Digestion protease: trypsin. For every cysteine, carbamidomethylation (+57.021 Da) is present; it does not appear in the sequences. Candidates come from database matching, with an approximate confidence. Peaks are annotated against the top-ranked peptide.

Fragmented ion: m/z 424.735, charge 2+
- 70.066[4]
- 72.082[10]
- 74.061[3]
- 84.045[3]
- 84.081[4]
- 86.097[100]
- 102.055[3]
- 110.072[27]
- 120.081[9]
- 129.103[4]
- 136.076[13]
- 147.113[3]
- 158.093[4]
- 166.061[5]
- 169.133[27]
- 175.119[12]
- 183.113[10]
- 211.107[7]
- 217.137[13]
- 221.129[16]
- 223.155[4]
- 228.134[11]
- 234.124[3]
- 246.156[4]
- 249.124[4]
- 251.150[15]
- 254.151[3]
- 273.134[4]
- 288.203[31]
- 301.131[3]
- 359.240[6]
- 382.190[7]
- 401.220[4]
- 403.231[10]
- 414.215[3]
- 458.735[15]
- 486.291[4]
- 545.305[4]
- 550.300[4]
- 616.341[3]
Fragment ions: 175.119 (y1), 288.203 (y2), 403.231 (y3), 550.300 (y4), 228.134 (b2), 158.093 (y1-NH3), 211.107 (b2-NH3), 86.097 (immonium L/I), 120.081 (immonium F)
Proposed peptide: LNAFDLR
P(correct): 50%
Could also be: INAFDLR, probability 50%